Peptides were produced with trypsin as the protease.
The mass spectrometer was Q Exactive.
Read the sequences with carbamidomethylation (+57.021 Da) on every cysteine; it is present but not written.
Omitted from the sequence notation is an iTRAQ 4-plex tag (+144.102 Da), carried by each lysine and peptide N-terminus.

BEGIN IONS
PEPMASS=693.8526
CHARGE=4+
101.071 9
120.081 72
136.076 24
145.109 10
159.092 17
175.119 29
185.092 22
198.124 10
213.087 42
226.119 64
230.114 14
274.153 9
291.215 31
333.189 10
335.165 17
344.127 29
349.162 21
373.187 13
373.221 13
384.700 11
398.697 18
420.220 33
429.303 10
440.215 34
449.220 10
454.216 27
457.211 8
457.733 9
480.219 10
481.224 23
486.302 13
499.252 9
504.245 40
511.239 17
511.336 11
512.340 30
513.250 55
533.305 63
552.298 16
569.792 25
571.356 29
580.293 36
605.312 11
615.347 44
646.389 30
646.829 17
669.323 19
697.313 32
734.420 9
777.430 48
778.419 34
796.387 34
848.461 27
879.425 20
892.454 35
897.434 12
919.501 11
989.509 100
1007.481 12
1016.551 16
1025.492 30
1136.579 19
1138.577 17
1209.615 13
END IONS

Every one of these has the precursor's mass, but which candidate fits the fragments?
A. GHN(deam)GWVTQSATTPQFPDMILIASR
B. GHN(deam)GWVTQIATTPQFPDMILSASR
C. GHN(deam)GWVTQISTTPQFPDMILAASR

Select B (GHN(deam)GWVTQIATTPQFPDMILSASR). Number of matched b and y ions: 13 for A, 23 for B and 14 for C.

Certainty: probable, 95%
Labelled peaks:
175.119: y1+
333.189: y3+
420.220: y4+
533.305: y5+
646.389: y6+
777.430: y7+
892.454: y8+
989.509: y9+
1136.579: y10+
454.216: b3+
511.239: b4+
697.313: b5+
349.162: b5++
796.387: b6+
398.697: b6++
897.434: b7+
449.220: b7++
1025.492: b8+
513.250: b8++
1138.577: b9+
569.792: b9++
1209.615: b10+
605.312: b10++
879.425: b7-H2O+
440.215: b7-H2O++
1007.481: b8-H2O+
504.245: b8-H2O++
646.829: b11-H2O++
669.323: a5+
185.092: PD-CO internal
198.124: PQ-CO internal
213.087: PD internal
226.119: PQ internal
230.114: TQ internal
344.127: PDM internal
373.187: PQF internal
457.211: PDMI internal
101.071: imm. Q
120.081: imm. F
159.092: imm. W
145.109: tag ion